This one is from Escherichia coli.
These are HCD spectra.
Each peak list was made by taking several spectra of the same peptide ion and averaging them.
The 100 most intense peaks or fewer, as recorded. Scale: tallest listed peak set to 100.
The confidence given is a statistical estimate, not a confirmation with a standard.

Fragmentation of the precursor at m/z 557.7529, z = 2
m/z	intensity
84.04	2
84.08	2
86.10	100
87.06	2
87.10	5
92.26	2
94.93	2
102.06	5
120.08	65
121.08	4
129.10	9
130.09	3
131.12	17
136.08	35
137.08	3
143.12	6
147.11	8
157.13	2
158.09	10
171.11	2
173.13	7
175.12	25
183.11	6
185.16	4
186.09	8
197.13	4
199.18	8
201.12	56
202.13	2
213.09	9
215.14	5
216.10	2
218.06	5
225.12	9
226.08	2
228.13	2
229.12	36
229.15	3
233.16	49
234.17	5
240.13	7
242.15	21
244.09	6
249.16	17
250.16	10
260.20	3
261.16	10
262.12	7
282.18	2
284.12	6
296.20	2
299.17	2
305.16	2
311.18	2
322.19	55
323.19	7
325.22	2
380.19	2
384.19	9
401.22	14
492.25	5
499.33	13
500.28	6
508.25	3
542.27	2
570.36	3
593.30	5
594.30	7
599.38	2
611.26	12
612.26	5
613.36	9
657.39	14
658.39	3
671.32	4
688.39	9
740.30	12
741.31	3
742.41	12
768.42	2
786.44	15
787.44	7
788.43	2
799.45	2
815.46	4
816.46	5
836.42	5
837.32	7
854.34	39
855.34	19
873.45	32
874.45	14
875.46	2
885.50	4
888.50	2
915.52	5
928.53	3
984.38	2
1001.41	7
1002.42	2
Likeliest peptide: LFNECADFR
Chance of being right: 99%
Monoisotopic mass: 1113.4913 Da
Share of listed intensity explained: 46%
Backbone bonds with an ion: 7 of 8
Protein match: Nus factor SuhB (suhB, P0ADG4)
Position in protein: 175-183
Species: Escherichia coli
Order taken from the database: A6-D7
Identified fragments: 175.12 y1+, 322.19 y2+, 508.25 y4+, 611.26 y5+, 740.30 y6+, 854.34 y7+, 1001.41 y8+, 261.16 b2+, 158.09 y1-NH3+, 305.16 y2-NH3+, 837.32 y7-NH3+, 984.38 y8-NH3+, 233.16 a2+, 216.10 int. NE-CO, 226.08 int. NE-H2O, 244.09 int. NE, 262.12 int. FN, 84.04 immonium E-H2O, 86.10 immonium L/I, 87.06 immonium N, 102.06 immonium E, 120.08 immonium F, 87.10 immonium L/I M+1, 121.08 immonium F M+1, 234.17 a2+ M+1, 323.19 y2+ M+1, 612.26 y5+ M+1, 741.31 y6+ M+1, 855.34 y7+ M+1, 1002.42 y8+ M+1